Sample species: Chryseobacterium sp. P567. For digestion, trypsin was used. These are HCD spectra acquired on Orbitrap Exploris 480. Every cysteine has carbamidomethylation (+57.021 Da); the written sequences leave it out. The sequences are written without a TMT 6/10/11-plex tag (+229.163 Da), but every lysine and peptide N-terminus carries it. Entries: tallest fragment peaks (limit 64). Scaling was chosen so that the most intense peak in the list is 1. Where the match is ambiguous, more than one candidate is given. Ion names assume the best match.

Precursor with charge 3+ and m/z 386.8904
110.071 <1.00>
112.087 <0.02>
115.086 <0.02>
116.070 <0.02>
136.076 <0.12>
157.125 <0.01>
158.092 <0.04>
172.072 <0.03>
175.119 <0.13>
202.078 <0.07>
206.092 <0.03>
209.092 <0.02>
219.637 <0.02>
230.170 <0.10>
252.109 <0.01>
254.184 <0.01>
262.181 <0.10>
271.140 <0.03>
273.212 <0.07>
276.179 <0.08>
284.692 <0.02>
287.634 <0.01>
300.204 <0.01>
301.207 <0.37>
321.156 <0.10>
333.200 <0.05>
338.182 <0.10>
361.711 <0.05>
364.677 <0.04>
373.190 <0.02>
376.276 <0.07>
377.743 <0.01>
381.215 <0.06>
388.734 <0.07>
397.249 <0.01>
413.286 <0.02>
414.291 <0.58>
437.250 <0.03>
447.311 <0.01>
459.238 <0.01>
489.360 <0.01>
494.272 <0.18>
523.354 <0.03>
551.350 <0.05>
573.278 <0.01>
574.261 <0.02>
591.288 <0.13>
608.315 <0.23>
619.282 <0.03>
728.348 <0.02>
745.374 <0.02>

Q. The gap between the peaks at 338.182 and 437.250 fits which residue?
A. Measured gap 99.068 versus residue mass 99.068: a match to valine (V).

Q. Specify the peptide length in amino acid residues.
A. Its length is 8 residues.

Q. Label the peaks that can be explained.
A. {"y(1)": 175.119, "y(2)": 338.182, "y(3)": 437.250, "y(4)": 494.272, "y(5)": 608.315, "y(6)": 745.374, "y(6) 2+": 373.190, "b(1)": 301.207, "b(2)": 414.291, "b(3)": 551.350, "b(3) 2+": 276.179, "b(4) 2+": 333.200, "b(5) 2+": 361.711, "y(1)-NH3": 158.092, "y(2)-NH3": 321.156, "y(5)-NH3": 591.288, "y(6)-NH3": 728.348, "y(6)-NH3 2+": 364.677, "a(1)": 273.212, "a(3)": 523.354, "precursor-NH3 3+": 381.215, "int(NG)": 172.072, "int(HN)": 252.109, "int(NGV)": 271.140, "imm. H": 110.071, "imm. R-NH3": 112.087, "imm. Y": 136.076, "whole tag": 230.170}

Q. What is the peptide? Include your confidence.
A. ALHNGVYR
Match probability: 99%
Not ruled out: n/a

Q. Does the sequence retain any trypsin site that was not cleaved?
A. Missed sites: 0.

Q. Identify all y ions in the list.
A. y1, y2, y3, y4, y5 and y6.

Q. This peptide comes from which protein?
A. Cytosol non-specific dipeptidase (EG352_20125, A0AAD1DXF7, Chryseobacterium indologenes), residues 321 to 328 (shared; other genes: 1).